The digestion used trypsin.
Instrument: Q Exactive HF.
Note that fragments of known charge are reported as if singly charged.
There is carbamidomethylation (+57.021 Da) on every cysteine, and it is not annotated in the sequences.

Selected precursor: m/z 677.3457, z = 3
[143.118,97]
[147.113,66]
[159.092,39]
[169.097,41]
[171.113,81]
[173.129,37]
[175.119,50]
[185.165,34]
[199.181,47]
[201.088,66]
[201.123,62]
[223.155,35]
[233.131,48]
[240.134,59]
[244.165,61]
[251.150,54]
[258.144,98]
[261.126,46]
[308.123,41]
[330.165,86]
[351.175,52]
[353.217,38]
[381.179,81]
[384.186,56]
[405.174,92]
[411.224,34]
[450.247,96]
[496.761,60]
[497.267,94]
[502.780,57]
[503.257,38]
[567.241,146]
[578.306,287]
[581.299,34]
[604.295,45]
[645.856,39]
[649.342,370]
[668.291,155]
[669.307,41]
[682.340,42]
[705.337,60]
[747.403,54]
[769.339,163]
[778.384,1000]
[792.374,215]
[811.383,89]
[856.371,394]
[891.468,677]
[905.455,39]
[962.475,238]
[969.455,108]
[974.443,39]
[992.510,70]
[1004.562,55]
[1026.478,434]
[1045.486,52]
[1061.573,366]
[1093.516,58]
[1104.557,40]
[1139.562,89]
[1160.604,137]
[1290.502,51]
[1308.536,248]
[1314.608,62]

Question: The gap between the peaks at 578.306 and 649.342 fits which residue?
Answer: The interval measures 71.036 and matches alanine (A), residue mass 71.037.

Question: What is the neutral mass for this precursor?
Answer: The neutral mass is 2029.015 Da, from (m/z − 1.00728) × 3.

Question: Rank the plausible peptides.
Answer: HAAAVQAELLGISTTGEM(ox)SK [0.99]

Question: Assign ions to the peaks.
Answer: 147.113 y1, 381.179 y3, 567.241 y5, 668.291 y6, 769.339 y7, 856.371 y8, 969.455 y9, 1026.478 y10, 1139.562 y11, 351.175 b4, 450.247 b5, 578.306 b6, 649.342 b7, 778.384 b8, 891.468 b9, 502.780 b10 2+, 1061.573 b11, 604.295 y6-CH4SO, 705.337 y7-CH4SO, 792.374 y8-CH4SO, 905.455 y9-CH4SO, 962.475 y10-CH4SO, 682.340 y13-H2O 2+, 143.118 internal AV-CO, 171.113 internal AV, 173.129 internal IS-CO, 201.088 internal AE, 201.123 internal IS, 240.134 internal GIS-H2O, 258.144 internal GIS

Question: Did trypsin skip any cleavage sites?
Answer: No, none.